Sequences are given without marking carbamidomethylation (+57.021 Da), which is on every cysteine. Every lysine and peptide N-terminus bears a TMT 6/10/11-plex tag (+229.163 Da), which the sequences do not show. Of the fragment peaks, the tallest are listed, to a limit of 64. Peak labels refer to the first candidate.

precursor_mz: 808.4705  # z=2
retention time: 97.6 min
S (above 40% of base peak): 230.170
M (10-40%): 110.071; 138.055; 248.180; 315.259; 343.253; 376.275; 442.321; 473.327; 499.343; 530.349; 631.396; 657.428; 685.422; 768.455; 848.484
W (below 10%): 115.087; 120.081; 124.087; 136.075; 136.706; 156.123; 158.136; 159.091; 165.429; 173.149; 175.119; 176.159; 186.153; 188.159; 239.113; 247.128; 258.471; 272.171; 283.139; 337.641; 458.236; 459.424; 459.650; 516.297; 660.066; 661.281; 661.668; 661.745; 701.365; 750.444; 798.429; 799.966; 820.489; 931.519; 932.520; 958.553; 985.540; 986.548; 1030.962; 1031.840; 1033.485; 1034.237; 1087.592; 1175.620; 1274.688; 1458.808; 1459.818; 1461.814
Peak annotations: immonium H 110.071, immonium Y 136.075, immonium W 159.091, tag ion 230.170, int(HT) 239.113, a1 315.259, b1 343.253, y1 376.275, b2 442.321, y2 473.327, b3 499.343, y3 530.349, y4 631.396, a4 657.428, b4 685.422, y5-H2O 750.444, y5 768.455, a5 820.489, b5 848.484, y6 931.519, b6 985.540
Top hit: IVGWYHTGPK, probability 0.99
Molecular formula: C72[13C]8H120N16[15N]2O17
Mass error: -1.5 ppm
Matched intensity: 64%
Backbone bonds with an ion: 9 of 9
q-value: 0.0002
Protein match: 26S proteasome non-ATPase regulatory subunit 7 (Psmd7, P26516)
Position in protein: 91-100
Protein's organism: Mus musculus
Measured neutral mass: 1614.926 Da
Stretches of unproven order: none

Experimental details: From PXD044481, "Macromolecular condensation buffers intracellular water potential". Origin (species): Mus musculus. Recorded for this sample: material: primary lung fibroblasts; tmt channels: control, hypoosmotic, hyperosmotic, low temperature, high temperature (duplicates) mixed in one run. The enzyme used for digestion was trypsin. Fragmentation by HCD; spectra measured on Q Exactive.